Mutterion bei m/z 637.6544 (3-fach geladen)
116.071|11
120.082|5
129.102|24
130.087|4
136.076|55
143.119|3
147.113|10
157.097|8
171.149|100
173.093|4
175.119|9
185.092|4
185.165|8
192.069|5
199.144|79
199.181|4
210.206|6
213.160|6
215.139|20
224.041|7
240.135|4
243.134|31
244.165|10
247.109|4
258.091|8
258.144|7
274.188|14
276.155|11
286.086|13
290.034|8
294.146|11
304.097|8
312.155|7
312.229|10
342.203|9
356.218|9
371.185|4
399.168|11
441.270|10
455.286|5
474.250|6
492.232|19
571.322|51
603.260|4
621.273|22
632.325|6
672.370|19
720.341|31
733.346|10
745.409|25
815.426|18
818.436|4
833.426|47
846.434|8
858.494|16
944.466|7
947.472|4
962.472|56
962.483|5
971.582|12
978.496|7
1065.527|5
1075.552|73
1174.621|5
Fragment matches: 175.12 = y1, 274.19 = y2, 571.32 = y5, 672.37 = y6, 815.43 = y7, 978.50 = y8, 1065.53 = y9, 157.10 = b2, 846.43 = b9, 129.10 = a2, 240.14 = VTG-H2O internal, 258.14 = VTG internal, 136.08 = Y immonium
Rank 1: GVYTAVTGPSYE[+14.0157]TPAEVR
Certainty: uncertain
Observed mass: 1909.941 Da

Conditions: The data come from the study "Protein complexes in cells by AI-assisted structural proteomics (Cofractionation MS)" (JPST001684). Sample source (organism): Bacillus subtilis subsp. subtilis str. 168. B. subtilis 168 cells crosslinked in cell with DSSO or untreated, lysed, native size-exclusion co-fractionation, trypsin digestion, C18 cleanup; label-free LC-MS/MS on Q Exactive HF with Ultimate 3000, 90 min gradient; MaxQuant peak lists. Recorded for this sample: strain: 168. The protease used was trypsin.